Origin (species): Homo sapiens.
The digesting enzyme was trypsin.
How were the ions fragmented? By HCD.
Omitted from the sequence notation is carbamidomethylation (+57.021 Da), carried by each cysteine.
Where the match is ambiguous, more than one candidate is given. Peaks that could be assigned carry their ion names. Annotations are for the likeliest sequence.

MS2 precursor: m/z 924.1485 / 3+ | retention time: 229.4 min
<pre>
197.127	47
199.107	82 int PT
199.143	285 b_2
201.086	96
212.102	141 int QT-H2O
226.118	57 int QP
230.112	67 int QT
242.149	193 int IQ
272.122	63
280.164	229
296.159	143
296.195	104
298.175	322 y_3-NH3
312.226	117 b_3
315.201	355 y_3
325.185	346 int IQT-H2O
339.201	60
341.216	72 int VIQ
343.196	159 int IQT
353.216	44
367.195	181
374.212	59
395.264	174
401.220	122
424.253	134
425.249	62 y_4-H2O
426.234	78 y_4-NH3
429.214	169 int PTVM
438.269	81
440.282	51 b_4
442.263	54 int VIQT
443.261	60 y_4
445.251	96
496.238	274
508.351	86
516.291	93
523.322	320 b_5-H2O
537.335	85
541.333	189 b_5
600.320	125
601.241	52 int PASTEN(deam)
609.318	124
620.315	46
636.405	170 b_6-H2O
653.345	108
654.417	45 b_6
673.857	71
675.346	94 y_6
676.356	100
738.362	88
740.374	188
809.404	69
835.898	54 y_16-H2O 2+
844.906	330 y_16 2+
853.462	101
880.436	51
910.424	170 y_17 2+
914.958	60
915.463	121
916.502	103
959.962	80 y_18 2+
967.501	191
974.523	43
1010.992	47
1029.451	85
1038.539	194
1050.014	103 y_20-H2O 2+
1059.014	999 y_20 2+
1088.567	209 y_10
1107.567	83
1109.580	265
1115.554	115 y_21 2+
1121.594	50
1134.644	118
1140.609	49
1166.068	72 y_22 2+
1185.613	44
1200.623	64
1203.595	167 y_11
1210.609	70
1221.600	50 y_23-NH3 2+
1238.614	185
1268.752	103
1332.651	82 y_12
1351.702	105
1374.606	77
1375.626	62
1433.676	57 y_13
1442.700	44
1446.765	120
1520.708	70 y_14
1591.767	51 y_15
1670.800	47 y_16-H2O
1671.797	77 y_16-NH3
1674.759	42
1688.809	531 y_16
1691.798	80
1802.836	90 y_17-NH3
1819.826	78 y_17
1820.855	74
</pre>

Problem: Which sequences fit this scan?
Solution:
1. VVIQTIPTVMPASTEN(deam)GDKITMQPAK [99%]

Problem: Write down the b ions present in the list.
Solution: b2, b3, b4, b5 and b6.

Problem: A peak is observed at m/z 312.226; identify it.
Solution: m/z: 312.226 | Ion: b_3 | Description: the first 3 residues (VVI), charge 1+

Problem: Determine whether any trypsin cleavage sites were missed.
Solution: After K19; 1 in total.

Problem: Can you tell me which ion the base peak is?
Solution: m/z 1059.014, ion y_20 2+, the last 20 residues (PTVMPASTENGDKITMQPAK), charge 2+.